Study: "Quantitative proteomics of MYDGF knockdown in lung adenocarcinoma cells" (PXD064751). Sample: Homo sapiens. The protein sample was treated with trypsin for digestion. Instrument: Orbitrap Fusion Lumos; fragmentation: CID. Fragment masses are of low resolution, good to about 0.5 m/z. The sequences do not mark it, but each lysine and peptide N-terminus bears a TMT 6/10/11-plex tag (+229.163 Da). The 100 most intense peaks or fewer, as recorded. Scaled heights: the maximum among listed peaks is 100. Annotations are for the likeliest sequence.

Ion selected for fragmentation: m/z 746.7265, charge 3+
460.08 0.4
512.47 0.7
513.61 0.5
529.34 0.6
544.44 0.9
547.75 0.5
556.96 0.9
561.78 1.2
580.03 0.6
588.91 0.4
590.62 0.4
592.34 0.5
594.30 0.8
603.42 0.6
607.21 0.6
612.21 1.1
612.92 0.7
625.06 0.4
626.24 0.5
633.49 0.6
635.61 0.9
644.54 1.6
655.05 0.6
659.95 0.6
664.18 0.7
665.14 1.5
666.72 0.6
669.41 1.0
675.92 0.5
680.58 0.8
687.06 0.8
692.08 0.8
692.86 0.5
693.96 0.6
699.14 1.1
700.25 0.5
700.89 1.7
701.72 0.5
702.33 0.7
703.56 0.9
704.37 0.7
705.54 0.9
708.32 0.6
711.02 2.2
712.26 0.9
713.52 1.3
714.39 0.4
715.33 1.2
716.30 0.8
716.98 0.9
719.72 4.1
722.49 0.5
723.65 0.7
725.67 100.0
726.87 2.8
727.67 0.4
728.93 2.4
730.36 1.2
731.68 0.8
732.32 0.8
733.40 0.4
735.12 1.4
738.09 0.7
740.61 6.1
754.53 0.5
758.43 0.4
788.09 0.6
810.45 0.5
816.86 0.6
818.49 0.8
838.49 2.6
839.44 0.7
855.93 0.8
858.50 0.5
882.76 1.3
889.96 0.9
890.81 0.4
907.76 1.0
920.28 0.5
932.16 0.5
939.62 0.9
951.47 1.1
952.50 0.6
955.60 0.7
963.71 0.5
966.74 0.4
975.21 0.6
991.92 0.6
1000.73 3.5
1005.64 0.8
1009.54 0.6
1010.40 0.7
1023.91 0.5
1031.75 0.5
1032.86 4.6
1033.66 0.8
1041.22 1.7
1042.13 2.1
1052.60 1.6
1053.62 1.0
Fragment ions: y8 at 838.49, y8 isotope at 839.44, b17++ at 1032.86
What it could be: {"M[Oxidation]RNQPTNVTLSSGFVADR": "tentative, 60%"}
Precursor neutral mass: 2237.158 Da